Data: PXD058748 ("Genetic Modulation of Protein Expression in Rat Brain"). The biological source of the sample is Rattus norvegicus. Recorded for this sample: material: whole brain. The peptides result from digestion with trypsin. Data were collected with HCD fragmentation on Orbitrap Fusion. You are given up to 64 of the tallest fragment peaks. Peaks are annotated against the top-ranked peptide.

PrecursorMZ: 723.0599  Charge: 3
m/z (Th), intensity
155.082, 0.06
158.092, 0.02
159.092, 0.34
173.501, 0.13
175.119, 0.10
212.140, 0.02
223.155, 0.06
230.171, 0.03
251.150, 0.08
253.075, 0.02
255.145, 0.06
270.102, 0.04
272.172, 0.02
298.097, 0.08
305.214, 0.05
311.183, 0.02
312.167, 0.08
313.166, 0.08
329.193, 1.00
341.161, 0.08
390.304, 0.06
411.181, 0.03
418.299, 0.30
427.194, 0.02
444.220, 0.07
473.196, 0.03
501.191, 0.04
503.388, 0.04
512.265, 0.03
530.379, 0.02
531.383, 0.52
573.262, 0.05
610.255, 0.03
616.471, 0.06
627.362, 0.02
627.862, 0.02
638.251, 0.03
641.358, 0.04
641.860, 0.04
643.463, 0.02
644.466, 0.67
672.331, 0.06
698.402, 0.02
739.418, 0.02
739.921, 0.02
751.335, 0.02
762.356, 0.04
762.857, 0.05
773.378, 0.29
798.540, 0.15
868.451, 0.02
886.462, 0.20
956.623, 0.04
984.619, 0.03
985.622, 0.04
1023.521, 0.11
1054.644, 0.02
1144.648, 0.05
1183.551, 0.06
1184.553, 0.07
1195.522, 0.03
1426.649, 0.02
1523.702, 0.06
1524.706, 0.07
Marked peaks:
175.119	y1
272.172	y2
329.193	y3
444.220	y4
573.262	y5
672.331	y6
773.378	y7
886.462	y8
1023.521	y9
512.265	y9++
1183.551	y10
1426.649	y12
1523.702	y13
762.356	y13++
418.299	b1
531.383	b2
644.466	b3
798.540	b5
984.619	b6
1144.648	b7
641.358	b8++
158.092	y1-NH3
255.145	y2-NH3
311.183	y3-H2O
312.167	y3-NH3
427.194	y4-NH3
868.451	y8-H2O
739.418	b10-H2O++
390.304	a1
503.388	a2
616.471	a3
956.623	a6
155.082	int(PG)
223.155	int(HL-CO)
251.150	int(HL)
270.102	int(C[Carbamidomethyl]H-CO)
298.097	int(C[Carbamidomethyl]H)
341.161	int(PGW)
411.181	int(C[Carbamidomethyl]HL)
501.191	int(PGWC[Carbamidomethyl])
638.251	int(PGWC[Carbamidomethyl]H)
751.335	int(PGWC[Carbamidomethyl]HL)
159.092	immonium W
305.214	cleaved tag
641.860	b8++ 13C
739.921	b10-H2O++ 13C
762.857	y13++ 13C
985.622	b6 13C
1184.553	y10 13C
1524.706	y13 13C
Proposed peptide: [TMTpro]-LLLPGWC[Carbamidomethyl]HLTVEDGPR
Certainty: almost certain
Modifications: a TMTpro tag on the N-terminus and carbamidomethylation on C7
Formula: C92[13C]7H156N24[15N]2O26S
Theoretical neutral mass: 2166.1580 Da
Error: -0.1 ppm
Bond coverage: 15 of 15
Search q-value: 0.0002
Protein: Neurochondrin (Ncdn, O35095)
Protein positions: 463-478
Taxon: Rattus norvegicus